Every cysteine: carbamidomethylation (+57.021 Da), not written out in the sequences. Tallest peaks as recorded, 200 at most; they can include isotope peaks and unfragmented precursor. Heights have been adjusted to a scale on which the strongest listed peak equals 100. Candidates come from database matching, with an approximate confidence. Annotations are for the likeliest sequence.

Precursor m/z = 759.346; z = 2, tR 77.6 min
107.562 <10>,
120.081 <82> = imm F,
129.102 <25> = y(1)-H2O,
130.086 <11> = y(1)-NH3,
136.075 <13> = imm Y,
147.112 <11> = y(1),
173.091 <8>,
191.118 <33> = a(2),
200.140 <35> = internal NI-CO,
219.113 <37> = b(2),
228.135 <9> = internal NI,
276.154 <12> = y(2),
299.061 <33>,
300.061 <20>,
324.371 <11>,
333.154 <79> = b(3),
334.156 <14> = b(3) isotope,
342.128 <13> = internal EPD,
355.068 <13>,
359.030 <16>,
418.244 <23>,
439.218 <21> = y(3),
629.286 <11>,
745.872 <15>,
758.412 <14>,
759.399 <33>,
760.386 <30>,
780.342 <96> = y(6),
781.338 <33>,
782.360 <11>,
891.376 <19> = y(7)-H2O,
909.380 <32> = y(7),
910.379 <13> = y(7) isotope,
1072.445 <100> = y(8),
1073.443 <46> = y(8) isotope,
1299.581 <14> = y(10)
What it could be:
1. FANIYEPDEYEK - 99%
Chemical formula: C70H96N14O24 | Calculated monoisotopic mass: 1516.6722 Da | Bonds covered: 8 of 11 | From protein: NAD-dependent epimerase/dehydratase (BATR1942_02400, A0ABN3Z690) | Protein positions: 189-200 | Species: Bacillus atrophaeus | Order not shown by the fragments: F1-A2, P7-E9

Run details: Sampled organism(s): Bacillus atrophaeus ATCC 9372. Experimental condition: strain: ATCC 9372; material: spores; extract: SDS-PAGE single band, trypsin digest. Digestion enzyme: trypsin. Spectra were acquired on Q Exactive HF.